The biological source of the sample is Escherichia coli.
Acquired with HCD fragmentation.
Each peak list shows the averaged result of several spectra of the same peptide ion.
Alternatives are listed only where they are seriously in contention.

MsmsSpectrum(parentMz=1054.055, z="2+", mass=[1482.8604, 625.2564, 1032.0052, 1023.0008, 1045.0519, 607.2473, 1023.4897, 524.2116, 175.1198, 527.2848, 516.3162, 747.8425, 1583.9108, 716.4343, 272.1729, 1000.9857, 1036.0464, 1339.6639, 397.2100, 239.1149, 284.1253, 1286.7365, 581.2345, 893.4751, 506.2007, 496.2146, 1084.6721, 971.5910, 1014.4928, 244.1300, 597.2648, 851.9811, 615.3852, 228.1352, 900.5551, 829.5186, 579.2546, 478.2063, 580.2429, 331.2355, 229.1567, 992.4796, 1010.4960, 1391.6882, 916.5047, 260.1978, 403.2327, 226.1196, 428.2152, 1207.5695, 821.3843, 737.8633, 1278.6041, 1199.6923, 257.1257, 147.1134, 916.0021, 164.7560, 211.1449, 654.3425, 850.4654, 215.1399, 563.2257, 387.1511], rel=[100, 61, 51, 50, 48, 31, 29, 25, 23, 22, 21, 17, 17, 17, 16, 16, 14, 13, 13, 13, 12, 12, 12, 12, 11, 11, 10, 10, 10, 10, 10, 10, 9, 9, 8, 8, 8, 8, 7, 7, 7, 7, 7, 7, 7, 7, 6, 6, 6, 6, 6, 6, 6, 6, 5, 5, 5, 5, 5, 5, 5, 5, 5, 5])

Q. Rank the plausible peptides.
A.
1) EEQHTPVSDIAALTVGQALK [almost certain, 99%]

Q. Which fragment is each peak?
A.
1482.86 → y15
625.26 → b5
1045.05 → prec-H2O++
607.25 → b5-H2O
524.21 → b4
516.32 → y5
1583.91 → y16
716.43 → y7
239.11 → int. HT
1286.74 → y13
506.20 → b4-H2O
496.21 → a4
1084.67 → y11
971.59 → y10
597.26 → a5
851.98 → y17-H2O++
615.39 → y6
900.56 → y9
829.52 → y8
331.24 → y3
1391.69 → b13
916.50 → y18-NH3++
260.20 → y2
1207.57 → b11
821.38 → b7
737.86 → b14-H2O++
1278.60 → b12
1199.69 → y12
257.13 → int. GQA
147.11 → y1
916.00 → y18-H2O++
215.14 → int. LT
387.15 → b3

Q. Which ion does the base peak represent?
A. Assignment for m/z 1482.8604: y15, i.e. the last 15 residues (PVSDIAALTVGQALK), charge 1+.

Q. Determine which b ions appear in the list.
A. b3, b4, b5, b7, b11, b12 and b13.